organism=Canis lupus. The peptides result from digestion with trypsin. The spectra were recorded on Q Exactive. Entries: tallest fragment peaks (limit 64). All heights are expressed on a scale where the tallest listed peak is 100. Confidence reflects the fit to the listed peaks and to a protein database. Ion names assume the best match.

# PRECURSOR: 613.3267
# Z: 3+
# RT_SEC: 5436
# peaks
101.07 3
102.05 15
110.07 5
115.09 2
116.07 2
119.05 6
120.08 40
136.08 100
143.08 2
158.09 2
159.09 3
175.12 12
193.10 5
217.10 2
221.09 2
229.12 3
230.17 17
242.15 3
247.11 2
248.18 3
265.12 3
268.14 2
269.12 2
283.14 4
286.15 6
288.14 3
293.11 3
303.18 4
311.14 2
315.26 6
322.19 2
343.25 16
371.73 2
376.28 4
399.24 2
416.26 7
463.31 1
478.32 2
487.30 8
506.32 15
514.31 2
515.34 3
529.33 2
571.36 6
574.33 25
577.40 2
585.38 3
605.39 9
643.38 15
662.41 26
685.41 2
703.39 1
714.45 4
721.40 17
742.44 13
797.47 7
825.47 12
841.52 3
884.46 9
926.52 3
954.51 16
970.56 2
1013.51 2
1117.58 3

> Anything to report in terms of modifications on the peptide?
Yes, this peptide has a TMT 6/10/11-plex tag on the N-terminus.

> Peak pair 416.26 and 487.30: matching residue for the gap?
Here the gap is 71.04, a match for alanine (A) with its residue mass of 71.04.

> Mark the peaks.
175.12: y1
303.18: y2
416.26: y3
487.30: y4
574.33: y5
721.40: y6
884.46: y7
1013.51: y8
343.25: b1
506.32: b2
605.39: b3
662.41: b4
825.47: b5
954.51: b6
1117.58: b7
158.09: y1-NH3
286.15: y2-NH3
399.24: y3-NH3
703.39: y6-H2O
315.26: a1
478.32: a2
577.40: a3
797.47: a5
926.52: a6
193.10: internal-GY-CO
221.09: internal-GY
242.15: internal-IQ
265.12: internal-YE-CO
283.14: internal-YF-CO
293.11: internal-YE
311.14: internal-YF
101.07: imm Q
102.05: imm E
120.08: imm F
136.08: imm Y
230.17: whole tag

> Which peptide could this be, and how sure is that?
[+229.1629]-LYVGYEYFSAIQR (99%)

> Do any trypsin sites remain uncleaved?
No missed sites.

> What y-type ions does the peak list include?
y1, y2, y3, y4, y5, y6, y7 and y8.

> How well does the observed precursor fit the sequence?
The calculated m/z is 613.3277, so the error is -1.7 ppm.

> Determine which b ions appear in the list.
b1, b2, b3, b4, b5, b6 and b7.